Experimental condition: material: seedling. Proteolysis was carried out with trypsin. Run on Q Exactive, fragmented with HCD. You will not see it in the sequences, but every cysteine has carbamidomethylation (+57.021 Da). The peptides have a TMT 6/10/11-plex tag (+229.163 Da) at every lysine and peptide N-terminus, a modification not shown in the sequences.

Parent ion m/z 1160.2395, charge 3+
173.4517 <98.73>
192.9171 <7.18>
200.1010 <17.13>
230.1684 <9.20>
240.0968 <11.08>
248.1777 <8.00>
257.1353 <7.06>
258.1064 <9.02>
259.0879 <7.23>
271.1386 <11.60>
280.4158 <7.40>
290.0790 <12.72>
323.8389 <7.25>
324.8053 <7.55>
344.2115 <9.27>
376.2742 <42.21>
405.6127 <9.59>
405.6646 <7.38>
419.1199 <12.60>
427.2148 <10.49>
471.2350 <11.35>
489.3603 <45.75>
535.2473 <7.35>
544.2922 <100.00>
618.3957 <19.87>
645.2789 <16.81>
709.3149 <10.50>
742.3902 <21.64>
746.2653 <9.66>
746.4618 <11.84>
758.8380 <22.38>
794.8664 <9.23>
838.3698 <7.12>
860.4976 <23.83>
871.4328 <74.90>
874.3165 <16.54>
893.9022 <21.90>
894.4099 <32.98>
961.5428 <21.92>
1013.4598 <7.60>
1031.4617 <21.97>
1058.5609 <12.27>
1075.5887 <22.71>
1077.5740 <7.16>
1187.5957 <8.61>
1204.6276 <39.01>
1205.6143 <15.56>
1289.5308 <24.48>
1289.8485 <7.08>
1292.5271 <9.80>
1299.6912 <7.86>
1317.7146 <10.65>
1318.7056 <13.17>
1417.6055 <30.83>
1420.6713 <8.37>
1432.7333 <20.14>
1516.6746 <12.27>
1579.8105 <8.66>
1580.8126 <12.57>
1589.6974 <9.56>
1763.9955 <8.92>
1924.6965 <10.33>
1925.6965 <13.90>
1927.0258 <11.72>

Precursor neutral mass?
Result 3477.697 Da; calc: (m/z − 1.00728) × 3.

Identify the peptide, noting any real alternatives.
NAEPTECEEQVAQALFDLENTNQELK
Conf.: 0.99

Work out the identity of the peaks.
200.10 = internal AQ, 230.17 = intact tag, 240.10 = internal EQ-H2O, 258.11 = internal EQ, 271.14 = internal AQA, 290.08 = internal EC, 344.21 = b1, 376.27 = y1, 419.12 = internal ECE, 489.36 = y2, 544.29 = b3, 618.40 = y3, 742.39 = b5, 746.27 = internal PTECEE, 746.46 = y4, 860.50 = y5, 871.43 = b6, 961.54 = y6, 1013.46 = b7-H2O, 1031.46 = b7, 1058.56 = y7-NH3, 1075.59 = y7, 1187.60 = y8-NH3, 1204.63 = y8, 1289.53 = b9, 1299.69 = y9-H2O, 1317.71 = y9, 1417.61 = b10, 1432.73 = y10, 1516.67 = b11, 1579.81 = y11, 1580.81 = y11+i

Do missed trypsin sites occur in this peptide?
No.

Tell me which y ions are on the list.
y1, y2, y3, y4, y5, y6, y7, y8, y9, y10 and y11.